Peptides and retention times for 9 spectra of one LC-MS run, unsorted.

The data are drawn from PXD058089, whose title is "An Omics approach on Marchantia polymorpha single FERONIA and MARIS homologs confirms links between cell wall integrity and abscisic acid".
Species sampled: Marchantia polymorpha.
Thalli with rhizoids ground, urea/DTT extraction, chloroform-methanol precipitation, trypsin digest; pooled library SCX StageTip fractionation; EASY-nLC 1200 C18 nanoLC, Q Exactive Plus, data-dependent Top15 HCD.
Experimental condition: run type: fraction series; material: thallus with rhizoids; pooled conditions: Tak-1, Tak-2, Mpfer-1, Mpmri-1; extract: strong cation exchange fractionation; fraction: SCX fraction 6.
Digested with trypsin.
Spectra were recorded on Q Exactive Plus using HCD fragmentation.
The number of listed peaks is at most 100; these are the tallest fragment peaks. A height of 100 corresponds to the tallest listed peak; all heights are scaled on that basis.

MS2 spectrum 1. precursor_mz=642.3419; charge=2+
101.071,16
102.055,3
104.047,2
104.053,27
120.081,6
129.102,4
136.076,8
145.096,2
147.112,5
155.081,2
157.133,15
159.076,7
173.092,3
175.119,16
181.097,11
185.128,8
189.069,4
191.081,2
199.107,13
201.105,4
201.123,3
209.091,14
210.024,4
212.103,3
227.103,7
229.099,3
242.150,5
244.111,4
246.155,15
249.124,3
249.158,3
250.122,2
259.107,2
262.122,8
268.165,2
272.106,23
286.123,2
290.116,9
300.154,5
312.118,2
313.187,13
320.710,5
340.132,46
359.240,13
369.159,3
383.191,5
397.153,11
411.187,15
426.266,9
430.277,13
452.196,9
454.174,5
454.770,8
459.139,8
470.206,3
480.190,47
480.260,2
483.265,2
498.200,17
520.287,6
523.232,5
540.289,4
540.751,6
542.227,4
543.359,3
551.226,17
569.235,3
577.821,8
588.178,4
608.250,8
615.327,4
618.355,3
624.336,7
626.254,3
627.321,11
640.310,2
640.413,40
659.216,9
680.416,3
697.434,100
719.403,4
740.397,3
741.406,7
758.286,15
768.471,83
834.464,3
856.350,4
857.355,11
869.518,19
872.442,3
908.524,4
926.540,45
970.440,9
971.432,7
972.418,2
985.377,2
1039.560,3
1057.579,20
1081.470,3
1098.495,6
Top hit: EPMGTAGPLALAR (prob. 99%)
Ions assigned:
102.055: a_1
104.053: imm M
145.096: TA-CO internal
155.081: GP internal
157.133: LA-CO internal
159.076: GT internal
173.092: TA internal
175.119: y_1
185.128: LA internal
189.069: MG internal
199.107: a_2
201.105: PM-CO internal
209.091: b_2-H2O
227.103: b_2
229.099: PM internal
246.155: y_2
268.165: GPL internal
272.106: MGT-H2O internal
286.123: PMG internal
290.116: MGT internal
320.710: y_6(2+)
340.132: b_3-H2O
359.240: y_3
397.153: b_4-H2O
430.277: y_4
454.770: y_10-H2O(2+)
498.200: b_5-H2O
520.287: y_11-H2O(2+)
543.359: y_5
569.235: b_6-H2O
577.821: y_12(2+)
626.254: b_7-H2O
640.413: y_6
697.434: y_7
768.471: y_8
869.518: y_9
908.524: y_10-H2O
926.540: y_10
1039.560: y_11-H2O
1057.579: y_11
Recorded at 70.8 min

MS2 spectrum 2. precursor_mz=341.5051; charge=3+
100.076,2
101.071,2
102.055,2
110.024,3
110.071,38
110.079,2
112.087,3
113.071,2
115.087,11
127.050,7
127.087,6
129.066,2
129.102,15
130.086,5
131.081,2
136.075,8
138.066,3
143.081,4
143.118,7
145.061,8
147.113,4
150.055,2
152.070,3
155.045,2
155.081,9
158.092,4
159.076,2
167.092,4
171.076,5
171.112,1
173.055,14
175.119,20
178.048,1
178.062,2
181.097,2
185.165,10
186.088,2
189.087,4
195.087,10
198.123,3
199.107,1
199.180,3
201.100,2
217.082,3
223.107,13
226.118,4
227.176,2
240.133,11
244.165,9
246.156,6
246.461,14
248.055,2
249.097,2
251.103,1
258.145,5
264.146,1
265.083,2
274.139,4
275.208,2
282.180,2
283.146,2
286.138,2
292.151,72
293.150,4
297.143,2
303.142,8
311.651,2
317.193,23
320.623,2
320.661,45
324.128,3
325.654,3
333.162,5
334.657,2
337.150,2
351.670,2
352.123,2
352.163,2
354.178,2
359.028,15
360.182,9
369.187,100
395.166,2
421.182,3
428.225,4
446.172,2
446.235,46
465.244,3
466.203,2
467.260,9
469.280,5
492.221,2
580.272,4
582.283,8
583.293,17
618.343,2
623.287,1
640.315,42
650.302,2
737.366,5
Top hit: DGLPGHEAAR (prob. 99%)
Ions assigned:
102.055: imm E
110.071: imm H
112.087: imm R-NH3
115.087: AA-CO internal
127.087: PG-CO internal
143.081: AA internal
143.118: GL-CO internal
145.061: a_2
155.045: b_2-H2O
155.081: PG internal
158.092: y_1-NH3
167.092: GH-CO internal
171.112: GL internal
173.055: b_2
175.119: y_1
195.087: GH internal
246.156: y_2
246.461: y_7(3+)
258.145: a_3
283.146: y_5-H2O(2+)
286.138: b_3
292.151: y_5(2+)
317.193: y_3
320.661: y_6(2+)
324.128: GHE internal
360.182: y_7-H2O(2+)
369.187: y_7(2+)
395.166: GHEA internal
421.182: PGHE internal
428.225: y_4-H2O
446.235: y_4
492.221: PGHEA internal
583.293: y_5
623.287: y_6-NH3
640.315: y_6
737.366: y_7
Recorded at 18.3 min

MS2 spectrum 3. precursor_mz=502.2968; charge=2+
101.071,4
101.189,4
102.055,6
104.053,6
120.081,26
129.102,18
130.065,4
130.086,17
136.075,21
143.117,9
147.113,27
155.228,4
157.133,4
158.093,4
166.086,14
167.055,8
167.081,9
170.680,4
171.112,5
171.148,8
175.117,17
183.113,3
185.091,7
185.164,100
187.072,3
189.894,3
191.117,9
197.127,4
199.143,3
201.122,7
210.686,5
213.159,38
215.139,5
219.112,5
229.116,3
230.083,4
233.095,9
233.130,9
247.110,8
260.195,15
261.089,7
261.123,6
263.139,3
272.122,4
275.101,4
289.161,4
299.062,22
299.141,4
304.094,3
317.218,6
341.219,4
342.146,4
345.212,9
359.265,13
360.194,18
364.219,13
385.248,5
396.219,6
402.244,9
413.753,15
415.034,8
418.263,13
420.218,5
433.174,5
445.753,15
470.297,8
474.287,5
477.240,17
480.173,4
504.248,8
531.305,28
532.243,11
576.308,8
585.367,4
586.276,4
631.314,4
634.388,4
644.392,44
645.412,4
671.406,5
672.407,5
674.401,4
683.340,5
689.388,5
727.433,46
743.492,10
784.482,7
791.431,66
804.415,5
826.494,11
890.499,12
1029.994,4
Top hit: IVM(ox)IGDVLK (prob. 99%)
Ions assigned:
104.053: imm M
129.102: y_1-H2O
130.086: y_1-NH3
143.117: IG-CO internal
147.113: y_1
171.112: IG internal
185.164: a_2
213.159: b_2
247.110: VM(ox) internal
260.195: y_2
272.122: GDV internal
359.265: y_3
360.194: b_3
364.219: y_7-CH4SO(2+)
396.219: y_7(2+)
413.753: y_8-CH4SO(2+)
433.174: M(ox)IGD internal
445.753: y_8(2+)
470.297: parent-CH4SO(2+)
474.287: y_4
531.305: y_5
644.392: y_6
727.433: y_7-CH4SO
791.431: y_7
826.494: y_8-CH4SO
890.499: y_8
Recorded at 75.7 min

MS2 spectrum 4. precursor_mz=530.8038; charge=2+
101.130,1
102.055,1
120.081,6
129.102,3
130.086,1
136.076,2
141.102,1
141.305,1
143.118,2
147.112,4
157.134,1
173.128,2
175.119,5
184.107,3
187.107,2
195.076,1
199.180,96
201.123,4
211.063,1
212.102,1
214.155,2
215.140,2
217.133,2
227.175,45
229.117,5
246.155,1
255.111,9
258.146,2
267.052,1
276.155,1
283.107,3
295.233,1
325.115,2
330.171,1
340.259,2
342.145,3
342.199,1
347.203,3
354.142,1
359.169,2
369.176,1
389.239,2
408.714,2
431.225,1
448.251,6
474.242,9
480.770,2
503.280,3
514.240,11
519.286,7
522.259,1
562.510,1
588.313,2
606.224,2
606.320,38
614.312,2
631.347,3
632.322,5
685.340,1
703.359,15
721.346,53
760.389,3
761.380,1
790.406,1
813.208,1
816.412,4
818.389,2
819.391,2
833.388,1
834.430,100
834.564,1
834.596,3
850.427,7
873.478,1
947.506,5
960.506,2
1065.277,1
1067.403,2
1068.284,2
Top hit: LIIDSATTAR (prob. 99%)
Ions assigned:
175.119: y_1
199.180: a_2
201.123: ID-CO internal
227.175: b_2
229.117: ID internal
246.155: y_2
340.259: b_3
342.199: IID internal
347.203: y_3
408.714: y_8-H2O(2+)
431.225: y_4-NH3
448.251: y_4
519.286: y_5
588.313: y_6-H2O
606.320: y_6
721.346: y_7
816.412: y_8-H2O
834.430: y_8
947.506: y_9
Likely also present: NPFAENLEK, 2+, precursor 531.27. Ions: y_1 147.112, b_2 212.102, y_2 276.155, b_3 359.169, y_3 389.239, y_4 503.280, y_5 632.322, y_6 703.359, y_7 850.427
Recorded at 49.0 min

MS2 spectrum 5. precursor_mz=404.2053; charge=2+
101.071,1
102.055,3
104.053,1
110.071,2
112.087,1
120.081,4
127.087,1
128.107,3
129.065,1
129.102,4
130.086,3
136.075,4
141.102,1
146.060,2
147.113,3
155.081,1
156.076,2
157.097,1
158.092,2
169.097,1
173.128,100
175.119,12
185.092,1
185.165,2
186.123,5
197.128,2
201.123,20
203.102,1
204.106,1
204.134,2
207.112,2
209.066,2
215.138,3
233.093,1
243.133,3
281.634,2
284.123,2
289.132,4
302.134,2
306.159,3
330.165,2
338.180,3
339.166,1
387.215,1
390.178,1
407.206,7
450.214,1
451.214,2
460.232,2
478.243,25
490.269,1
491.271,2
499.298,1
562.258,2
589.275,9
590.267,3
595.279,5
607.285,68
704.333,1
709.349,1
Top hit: SLEATMR (prob. 99%)
Ions assigned:
102.055: imm E
104.053: imm M
112.087: imm R-NH3
158.092: y_1-NH3
173.128: a_2
175.119: y_1
201.123: b_2
215.138: LE-CO internal
233.093: TM internal
243.133: LE internal
284.123: EAT-H2O internal
289.132: y_2-NH3
302.134: EAT internal
306.159: y_2
330.165: b_3
390.178: y_3-NH3
407.206: y_3
460.232: y_4-H2O
478.243: y_4
589.275: y_5-H2O
607.285: y_5
Recorded at 26.7 min

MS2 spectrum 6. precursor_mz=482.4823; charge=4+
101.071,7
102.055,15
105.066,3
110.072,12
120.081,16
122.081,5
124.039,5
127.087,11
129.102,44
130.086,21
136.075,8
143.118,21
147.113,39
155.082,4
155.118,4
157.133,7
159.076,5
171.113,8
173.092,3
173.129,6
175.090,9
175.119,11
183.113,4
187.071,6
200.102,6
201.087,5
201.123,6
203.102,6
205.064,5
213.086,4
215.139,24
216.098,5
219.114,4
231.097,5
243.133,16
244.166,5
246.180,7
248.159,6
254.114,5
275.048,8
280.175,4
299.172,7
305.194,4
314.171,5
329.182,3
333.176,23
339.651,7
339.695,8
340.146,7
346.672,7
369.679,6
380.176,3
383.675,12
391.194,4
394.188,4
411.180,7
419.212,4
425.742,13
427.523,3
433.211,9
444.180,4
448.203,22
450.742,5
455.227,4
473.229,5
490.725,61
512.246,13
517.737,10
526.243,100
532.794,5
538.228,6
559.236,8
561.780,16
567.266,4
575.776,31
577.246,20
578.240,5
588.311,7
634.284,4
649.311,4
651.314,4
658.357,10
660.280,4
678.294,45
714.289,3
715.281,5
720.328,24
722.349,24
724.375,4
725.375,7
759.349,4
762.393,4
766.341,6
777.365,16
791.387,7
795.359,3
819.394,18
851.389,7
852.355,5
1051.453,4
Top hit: KAEGENHVDAVVTEDGEK (prob. 99%)
Ions assigned:
102.055: imm E
110.072: imm H
129.102: y_1-H2O
130.086: y_1-NH3
143.118: AV-CO internal
147.113: y_1
159.076: EG-CO internal
171.113: AV internal
173.092: AE-CO internal
173.129: VT-CO internal
183.113: b_2-NH3
187.071: EG internal
201.087: AE internal
201.123: VT internal
203.102: TE-CO internal
213.086: TE-H2O internal
231.097: TE internal
329.182: b_3
333.176: y_3
339.651: y_6(2+)
380.176: y_7-H2O(2+)
383.675: b_7(2+)
433.211: b_8(2+)
448.203: y_4
490.725: b_9(2+)
526.243: b_10(2+)
559.236: y_5-H2O
567.266: b_11-NH3(2+)
575.776: b_11(2+)
577.246: y_5
660.280: y_6-H2O
678.294: y_6
759.349: y_7-H2O
766.341: b_7
777.365: y_7
Recorded at 29.9 min

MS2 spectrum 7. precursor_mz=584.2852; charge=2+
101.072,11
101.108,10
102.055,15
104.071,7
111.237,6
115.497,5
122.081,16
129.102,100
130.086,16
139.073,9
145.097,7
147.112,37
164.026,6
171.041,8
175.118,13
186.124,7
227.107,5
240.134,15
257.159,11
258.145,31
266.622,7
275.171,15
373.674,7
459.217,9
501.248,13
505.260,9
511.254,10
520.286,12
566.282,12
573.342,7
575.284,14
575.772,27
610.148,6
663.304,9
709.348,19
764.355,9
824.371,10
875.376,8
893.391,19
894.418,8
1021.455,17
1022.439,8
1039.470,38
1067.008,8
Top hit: KGSADGFTEQK (prob. 99%)
Ions assigned:
101.072: imm Q
101.108: a_1
102.055: imm E
129.102: y_1-H2O
130.086: y_1-NH3
147.112: y_1
186.124: b_2
257.159: y_2-H2O
258.145: y_2-NH3
275.171: y_2
373.674: b_8-H2O(2+)
459.217: b_5
505.260: y_4
575.284: parent-H2O(2+)
575.772: parent-NH3(2+)
663.304: b_7
709.348: y_6
764.355: b_8
824.371: y_7
875.376: b_9-H2O
893.391: b_9
1021.455: b_10
1022.439: y_10-NH3
1039.470: y_10
Recorded at 12.0 min

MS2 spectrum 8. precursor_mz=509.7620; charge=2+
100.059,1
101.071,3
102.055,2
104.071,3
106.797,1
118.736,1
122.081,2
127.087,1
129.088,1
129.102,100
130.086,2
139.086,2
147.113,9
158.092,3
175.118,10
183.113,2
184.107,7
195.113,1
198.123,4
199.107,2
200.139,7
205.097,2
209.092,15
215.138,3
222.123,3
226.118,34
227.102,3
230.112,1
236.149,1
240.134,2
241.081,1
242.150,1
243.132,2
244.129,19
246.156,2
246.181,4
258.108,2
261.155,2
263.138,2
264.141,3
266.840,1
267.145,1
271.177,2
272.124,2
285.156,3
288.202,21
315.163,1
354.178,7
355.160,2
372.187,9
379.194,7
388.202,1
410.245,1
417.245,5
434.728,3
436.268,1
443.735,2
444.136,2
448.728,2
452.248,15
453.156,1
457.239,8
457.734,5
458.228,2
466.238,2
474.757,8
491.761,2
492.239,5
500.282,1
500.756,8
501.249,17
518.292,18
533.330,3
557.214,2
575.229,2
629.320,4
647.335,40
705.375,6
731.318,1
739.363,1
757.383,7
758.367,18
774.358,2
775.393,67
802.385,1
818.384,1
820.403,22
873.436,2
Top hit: DKQETELR (prob. 99%)
Ions assigned:
101.071: imm Q
102.055: imm E
158.092: y_1-NH3
175.118: y_1
215.138: EL-CO internal
226.118: b_2-H2O
227.102: b_2-NH3
230.112: QE-CO internal
243.132: EL internal
244.129: b_2
258.108: QE internal
271.177: y_2-NH3
288.202: y_2
315.163: y_5-H2O(2+)
354.178: b_3-H2O
355.160: b_3-NH3
372.187: b_3
379.194: y_6-H2O(2+)
388.202: y_6(2+)
417.245: y_3
443.735: y_7-NH3(2+)
452.248: y_7(2+)
500.282: y_4-H2O
500.756: parent-H2O(2+)
501.249: parent-NH3(2+)
518.292: y_4
629.320: y_5-H2O
647.335: y_5
731.318: b_6
757.383: y_6-H2O
758.367: y_6-NH3
775.393: y_6
Recorded at 9.2 min

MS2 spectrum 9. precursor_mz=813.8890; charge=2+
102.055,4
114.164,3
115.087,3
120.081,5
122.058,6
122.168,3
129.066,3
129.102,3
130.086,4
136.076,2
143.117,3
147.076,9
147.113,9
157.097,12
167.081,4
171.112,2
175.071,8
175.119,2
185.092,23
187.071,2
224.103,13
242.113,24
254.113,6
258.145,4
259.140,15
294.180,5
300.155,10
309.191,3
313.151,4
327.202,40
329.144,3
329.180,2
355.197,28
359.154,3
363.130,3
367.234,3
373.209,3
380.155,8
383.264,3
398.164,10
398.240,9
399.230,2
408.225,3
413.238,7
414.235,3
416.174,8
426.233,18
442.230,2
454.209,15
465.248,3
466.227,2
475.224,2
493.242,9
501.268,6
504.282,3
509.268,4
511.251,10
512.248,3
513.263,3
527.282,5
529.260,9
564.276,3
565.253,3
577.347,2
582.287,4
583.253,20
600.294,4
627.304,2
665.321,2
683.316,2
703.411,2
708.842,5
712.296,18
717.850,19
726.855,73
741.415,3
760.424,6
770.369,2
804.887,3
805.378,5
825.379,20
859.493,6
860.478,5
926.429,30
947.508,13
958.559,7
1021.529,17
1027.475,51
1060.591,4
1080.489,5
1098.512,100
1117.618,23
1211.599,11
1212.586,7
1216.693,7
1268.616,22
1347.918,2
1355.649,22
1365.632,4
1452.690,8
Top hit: SSPSGIATTLEEC(cam)FK (prob. 99%)
Ions assigned:
102.055: imm E
120.081: imm F
129.102: y_1-H2O
130.086: y_1-NH3
143.117: GI-CO internal
147.076: a_2
147.113: y_1
157.097: SP-CO internal
167.081: SP-H2O internal
171.112: GI internal
175.071: b_2
185.092: SP internal
224.103: PSG-H2O internal
242.113: PSG internal
254.113: b_3-H2O
258.145: SGI internal
294.180: y_2
329.144: SPSG internal
329.180: SGIA internal
355.197: PSGI internal
359.154: b_4
398.164: b_5-H2O
416.174: b_5
426.233: PSGIA internal
454.209: y_3
501.268: a_6
511.251: b_6-H2O
527.282: PSGIAT internal
529.260: b_6
582.287: b_7-H2O
583.253: y_4
600.294: b_7
712.296: y_5
717.850: y_13-H2O(2+)
726.855: y_13(2+)
770.369: y_14(2+)
804.887: parent-H2O(2+)
805.378: parent-NH3(2+)
825.379: y_6
926.429: y_7
1027.475: y_8
1098.512: y_9
1211.599: y_10
1268.616: y_11
1355.649: y_12
1452.690: y_13
Recorded at 83.2 min